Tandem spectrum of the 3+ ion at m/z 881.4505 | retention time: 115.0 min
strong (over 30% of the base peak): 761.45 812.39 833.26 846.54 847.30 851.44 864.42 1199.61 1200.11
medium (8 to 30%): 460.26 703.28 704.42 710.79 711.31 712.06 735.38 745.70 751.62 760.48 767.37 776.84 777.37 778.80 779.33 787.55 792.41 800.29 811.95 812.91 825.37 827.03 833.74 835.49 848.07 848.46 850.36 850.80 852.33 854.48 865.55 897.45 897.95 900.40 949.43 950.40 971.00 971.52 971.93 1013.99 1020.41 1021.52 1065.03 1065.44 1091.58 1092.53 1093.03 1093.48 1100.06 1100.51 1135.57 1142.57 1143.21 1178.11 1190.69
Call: [+304.2071]-LTVSGDDVMSEIAAVFNEVADR
Conf.: 90%
Mods: a TMTpro tag on the N-terminus
Molecular formula: C107[13C]7H185N27[15N]2O40S
Monoisotopic mass: 2641.3230 Da
Error: +2.5 ppm
Intensity explained: 23%
Backbone bonds with an ion: 5 of 21
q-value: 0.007
Measured neutral mass: 2641.330 Da
Ions assigned:
460.26 → y4
703.28 → y6
704.42 → y6 M+1
710.79 → y13^2+ or b11-H2O^2+
767.37 → b12-H2O^2+ or y14-H2O^2+
776.84 → y14^2+ or b12^2+
812.39 → b13^2+
847.30 → b14^2+
850.36 → y7
949.43 → y8
1020.41 → y9
1021.52 → y9 M+1
1091.58 → b8 or y10

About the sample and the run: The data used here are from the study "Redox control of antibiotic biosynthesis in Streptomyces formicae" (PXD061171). organism=Streptomyces formicae. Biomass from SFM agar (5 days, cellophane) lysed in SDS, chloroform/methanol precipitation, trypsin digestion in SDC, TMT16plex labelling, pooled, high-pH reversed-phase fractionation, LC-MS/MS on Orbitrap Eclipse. Sample details: material: whole-cell biomass; medium: SFM agar; time: 5 days growth. Protein digestion was performed with trypsin. Tandem mass spectra were obtained on Orbitrap Eclipse by means of CID fragmentation. Low-resolution MS/MS; allow 0.5 m/z on fragment masses.